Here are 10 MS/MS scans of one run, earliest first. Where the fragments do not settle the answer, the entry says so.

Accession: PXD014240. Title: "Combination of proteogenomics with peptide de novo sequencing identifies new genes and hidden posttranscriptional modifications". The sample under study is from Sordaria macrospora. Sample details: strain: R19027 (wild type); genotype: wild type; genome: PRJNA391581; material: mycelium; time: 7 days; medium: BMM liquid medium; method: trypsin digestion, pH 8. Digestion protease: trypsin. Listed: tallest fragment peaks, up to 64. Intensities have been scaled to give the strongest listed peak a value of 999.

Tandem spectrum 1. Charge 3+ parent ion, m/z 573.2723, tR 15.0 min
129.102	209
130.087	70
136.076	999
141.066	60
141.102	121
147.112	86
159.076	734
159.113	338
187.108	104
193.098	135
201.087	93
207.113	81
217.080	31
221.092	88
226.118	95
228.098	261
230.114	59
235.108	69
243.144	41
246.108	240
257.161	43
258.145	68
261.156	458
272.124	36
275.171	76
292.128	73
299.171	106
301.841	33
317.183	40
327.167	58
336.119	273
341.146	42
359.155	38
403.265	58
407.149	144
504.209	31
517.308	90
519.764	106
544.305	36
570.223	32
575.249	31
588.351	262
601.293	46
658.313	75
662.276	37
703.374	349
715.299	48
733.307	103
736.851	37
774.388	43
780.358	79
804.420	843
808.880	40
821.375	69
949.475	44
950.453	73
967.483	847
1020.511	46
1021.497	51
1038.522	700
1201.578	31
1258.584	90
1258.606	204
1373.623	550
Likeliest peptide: not identified

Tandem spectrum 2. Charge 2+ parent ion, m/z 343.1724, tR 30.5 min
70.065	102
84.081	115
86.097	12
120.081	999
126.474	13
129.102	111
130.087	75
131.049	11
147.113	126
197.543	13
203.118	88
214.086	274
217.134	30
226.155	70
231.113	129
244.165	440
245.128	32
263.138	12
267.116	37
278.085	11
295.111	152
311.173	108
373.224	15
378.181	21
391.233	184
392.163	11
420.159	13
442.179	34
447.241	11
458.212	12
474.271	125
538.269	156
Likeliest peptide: unidentified

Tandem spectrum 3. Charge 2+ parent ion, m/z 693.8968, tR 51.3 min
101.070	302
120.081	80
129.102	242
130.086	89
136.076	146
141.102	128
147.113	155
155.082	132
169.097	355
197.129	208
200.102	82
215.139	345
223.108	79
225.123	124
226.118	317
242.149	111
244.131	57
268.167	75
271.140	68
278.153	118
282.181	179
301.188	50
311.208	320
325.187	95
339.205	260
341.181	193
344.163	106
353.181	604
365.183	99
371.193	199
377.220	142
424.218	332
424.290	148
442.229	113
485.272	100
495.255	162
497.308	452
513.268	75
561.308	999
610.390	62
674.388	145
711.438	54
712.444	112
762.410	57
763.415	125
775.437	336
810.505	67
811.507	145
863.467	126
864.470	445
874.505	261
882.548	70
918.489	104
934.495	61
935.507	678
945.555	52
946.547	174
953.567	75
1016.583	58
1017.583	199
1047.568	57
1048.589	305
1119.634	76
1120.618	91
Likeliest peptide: not identified
Several fragments fit a peptide of similar m/z: EIQAAVTIPVM(ox)AK (2+, m/z 693.89): y1 (147.113) | y3 (365.183) | b3 (371.193) | b4 (442.229) | b5 (513.268) | y5 (561.308) | y6 (674.388) | y7 (775.437) | y8 (874.505) | y10 (1016.583)

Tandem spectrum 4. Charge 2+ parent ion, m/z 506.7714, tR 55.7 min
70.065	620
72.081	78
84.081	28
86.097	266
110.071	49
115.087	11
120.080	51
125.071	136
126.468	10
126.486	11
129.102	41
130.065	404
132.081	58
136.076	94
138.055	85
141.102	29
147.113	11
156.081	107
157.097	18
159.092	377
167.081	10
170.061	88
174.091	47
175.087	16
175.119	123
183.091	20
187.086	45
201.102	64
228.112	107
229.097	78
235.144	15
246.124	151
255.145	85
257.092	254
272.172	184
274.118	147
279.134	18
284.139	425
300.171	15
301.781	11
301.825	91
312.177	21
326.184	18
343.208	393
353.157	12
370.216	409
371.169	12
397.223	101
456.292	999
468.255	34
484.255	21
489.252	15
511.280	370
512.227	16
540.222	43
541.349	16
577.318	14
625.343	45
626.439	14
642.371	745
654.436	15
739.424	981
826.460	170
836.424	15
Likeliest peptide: no peptide assigned

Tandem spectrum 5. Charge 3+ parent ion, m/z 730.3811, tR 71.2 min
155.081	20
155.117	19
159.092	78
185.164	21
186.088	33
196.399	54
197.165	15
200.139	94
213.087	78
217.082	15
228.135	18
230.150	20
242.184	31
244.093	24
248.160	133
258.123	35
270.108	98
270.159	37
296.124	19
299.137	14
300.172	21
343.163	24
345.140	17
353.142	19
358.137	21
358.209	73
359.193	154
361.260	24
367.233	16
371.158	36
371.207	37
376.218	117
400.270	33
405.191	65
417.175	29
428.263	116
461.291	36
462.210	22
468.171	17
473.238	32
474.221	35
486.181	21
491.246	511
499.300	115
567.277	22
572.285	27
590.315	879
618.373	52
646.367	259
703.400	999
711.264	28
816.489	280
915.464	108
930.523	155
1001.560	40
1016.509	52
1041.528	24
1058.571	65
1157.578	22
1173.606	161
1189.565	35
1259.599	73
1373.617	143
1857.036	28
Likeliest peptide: no peptide assigned

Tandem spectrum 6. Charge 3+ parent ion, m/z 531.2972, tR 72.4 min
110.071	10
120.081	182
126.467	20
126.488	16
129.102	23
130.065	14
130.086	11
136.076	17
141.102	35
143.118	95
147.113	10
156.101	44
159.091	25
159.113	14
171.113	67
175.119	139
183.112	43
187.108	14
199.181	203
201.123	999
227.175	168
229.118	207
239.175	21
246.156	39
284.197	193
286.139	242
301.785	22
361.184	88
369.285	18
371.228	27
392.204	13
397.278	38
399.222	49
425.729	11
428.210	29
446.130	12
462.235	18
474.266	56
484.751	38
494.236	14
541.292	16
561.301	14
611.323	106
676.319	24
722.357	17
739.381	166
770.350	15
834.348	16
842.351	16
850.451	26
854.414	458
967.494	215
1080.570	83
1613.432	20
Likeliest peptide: not identified

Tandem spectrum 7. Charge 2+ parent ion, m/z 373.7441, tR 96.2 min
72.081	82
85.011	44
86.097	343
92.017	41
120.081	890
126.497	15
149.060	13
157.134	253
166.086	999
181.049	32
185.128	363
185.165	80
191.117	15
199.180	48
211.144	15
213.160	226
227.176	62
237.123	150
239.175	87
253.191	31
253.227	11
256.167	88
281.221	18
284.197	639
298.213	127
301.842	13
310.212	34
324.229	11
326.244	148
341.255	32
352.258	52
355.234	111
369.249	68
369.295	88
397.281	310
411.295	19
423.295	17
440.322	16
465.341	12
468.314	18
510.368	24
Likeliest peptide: not identified

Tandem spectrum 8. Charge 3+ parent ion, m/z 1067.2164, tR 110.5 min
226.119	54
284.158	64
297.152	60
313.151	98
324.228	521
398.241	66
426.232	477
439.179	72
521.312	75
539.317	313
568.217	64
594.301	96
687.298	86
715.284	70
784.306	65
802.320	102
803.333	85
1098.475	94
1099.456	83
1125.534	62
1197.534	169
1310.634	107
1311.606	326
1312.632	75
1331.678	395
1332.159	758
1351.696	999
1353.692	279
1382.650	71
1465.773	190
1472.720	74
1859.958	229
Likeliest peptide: SQPLIPPDEEFSPQAVIPSAIELFHFYK (low)
Fragment ions: y4 (594.301) | y11 (1351.696) | b3 (313.151) | b4 (426.232) | b5 (539.317) | b5-18 (521.312) | a4 (398.241) | PLI internal (324.228) | PPDE internal (439.179)

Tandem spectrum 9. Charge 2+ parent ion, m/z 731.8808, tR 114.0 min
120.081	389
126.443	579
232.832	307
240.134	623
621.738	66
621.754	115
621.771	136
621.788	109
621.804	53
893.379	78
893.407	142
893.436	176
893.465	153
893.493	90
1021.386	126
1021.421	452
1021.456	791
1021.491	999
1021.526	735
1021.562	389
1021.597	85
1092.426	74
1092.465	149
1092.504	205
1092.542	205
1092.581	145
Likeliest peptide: none found

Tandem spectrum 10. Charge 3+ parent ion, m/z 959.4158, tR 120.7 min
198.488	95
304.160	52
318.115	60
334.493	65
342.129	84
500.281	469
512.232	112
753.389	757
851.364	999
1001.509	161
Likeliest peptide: no reliable match